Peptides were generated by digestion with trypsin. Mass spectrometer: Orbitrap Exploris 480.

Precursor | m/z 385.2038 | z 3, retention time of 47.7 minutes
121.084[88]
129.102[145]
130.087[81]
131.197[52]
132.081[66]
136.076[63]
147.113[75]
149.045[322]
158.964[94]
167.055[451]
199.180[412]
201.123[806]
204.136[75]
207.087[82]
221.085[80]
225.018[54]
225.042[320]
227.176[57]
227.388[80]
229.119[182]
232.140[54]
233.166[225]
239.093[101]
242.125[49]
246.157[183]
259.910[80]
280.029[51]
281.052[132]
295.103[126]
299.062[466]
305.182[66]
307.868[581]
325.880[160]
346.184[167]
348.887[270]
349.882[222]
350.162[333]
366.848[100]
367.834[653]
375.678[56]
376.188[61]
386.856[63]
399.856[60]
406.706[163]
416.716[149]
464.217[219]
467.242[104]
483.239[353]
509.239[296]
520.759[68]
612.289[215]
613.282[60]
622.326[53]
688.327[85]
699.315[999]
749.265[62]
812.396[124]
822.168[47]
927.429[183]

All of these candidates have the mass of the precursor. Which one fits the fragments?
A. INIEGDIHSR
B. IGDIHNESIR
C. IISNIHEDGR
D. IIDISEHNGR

Option: D; peptide: IIDISEHNGR. b and y ions matched: 1 for A, 1 for B, 5 for C and 13 for D.

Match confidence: 99%
Peak annotations: 199.180: a2; 227.176: b2; 232.140: y2; 242.125: y4 2+; 346.184: y3; 350.162: y6 2+; 406.706: y7 2+; 464.217: y8 2+; 483.239: y4; 520.759: y9 2+; 612.289: y5; 699.315: y6; 812.396: y7; 927.429: y8